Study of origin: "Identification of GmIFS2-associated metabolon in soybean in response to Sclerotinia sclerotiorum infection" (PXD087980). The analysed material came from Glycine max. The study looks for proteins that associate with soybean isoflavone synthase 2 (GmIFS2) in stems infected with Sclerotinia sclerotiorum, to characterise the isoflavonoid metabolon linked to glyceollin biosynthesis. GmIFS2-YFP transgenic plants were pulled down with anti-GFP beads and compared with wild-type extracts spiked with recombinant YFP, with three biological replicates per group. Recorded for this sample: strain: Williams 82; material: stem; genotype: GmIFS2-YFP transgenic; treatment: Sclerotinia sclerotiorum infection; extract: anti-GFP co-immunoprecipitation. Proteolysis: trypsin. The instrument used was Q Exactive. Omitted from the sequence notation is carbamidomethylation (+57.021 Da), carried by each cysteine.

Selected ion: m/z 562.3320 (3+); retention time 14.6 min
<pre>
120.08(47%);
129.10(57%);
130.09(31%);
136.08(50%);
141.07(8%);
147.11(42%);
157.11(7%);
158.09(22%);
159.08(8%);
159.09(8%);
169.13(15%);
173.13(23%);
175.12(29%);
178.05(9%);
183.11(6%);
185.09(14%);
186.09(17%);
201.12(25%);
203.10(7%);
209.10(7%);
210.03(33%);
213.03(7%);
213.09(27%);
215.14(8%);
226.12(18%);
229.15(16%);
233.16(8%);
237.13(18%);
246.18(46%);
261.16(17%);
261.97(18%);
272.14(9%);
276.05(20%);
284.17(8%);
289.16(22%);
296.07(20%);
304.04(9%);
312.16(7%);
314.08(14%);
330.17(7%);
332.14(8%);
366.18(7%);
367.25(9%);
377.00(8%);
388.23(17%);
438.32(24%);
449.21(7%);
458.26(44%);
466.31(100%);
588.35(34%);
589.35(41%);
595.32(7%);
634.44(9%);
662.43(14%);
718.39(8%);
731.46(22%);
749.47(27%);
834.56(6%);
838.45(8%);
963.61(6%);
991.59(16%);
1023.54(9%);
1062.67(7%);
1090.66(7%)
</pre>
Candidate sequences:
1. RPLVPVSIEVHPDVK (secure, 99%)
Theoretical neutral mass: 1683.9672 Da
Precursor error: +4.1 ppm
Matched intensity: 48%
Bond coverage: 9 of 14
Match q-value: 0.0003
Source protein: phosphoenolpyruvate carboxylase (PEPC17, I1LCU6)
Position in protein: 576-590
Taxon: Glycine max
Precursor neutral mass: 1683.974 Da
Interpreted peaks:
<pre>
120.08(47%) (unknown);
129.10(57%) (y1-H2O+);
130.09(31%) (y1-NH3+);
136.08(50%) (unknown);
141.07(8%) (unknown);
147.11(42%) (y1+);
157.11(7%) (unknown);
158.09(22%) (unknown);
159.08(8%) (unknown);
159.09(8%) (unknown);
169.13(15%) (unknown);
173.13(23%) (unknown);
175.12(29%) (b3-H2O++);
178.05(9%) (unknown);
183.11(6%) (unknown);
185.09(14%) (unknown);
186.09(17%) (unknown);
201.12(25%) (unknown);
203.10(7%) (unknown);
209.10(7%) (unknown);
210.03(33%) (unknown);
213.03(7%) (unknown);
213.09(27%) (unknown);
215.14(8%) (unknown);
226.12(18%) (unknown);
229.15(16%) (y2-NH3+);
233.16(8%) (unknown);
237.13(18%) (b2-NH3+);
246.18(46%) (y2+);
261.16(17%) (unknown);
261.97(18%) (unknown);
272.14(9%) (unknown);
276.05(20%) (unknown);
284.17(8%) (unknown);
289.16(22%) (y5-H2O++);
296.07(20%) (unknown);
304.04(9%) (unknown);
312.16(7%) (internal PDV);
314.08(14%) (unknown);
330.17(7%) (internal SIE);
332.14(8%) (unknown);
366.18(7%) (internal EVH);
367.25(9%) (b3+);
377.00(8%) (unknown);
388.23(17%) (unknown);
438.32(24%) (a4+);
449.21(7%) (internal VHPD);
458.26(44%) (y4+);
466.31(100%) (b4+);
588.35(34%) (unknown);
589.35(41%) (unknown);
595.32(7%) (y5+);
634.44(9%) (a6+);
662.43(14%) (b6+);
718.39(8%) (unknown);
731.46(22%) (b7-H2O+);
749.47(27%) (b7+);
834.56(6%) (unknown);
838.45(8%) (unknown);
963.61(6%) (unknown);
991.59(16%) (b9+);
1023.54(9%) (y9+);
1062.67(7%) (a10+);
1090.66(7%) (b10+)
</pre>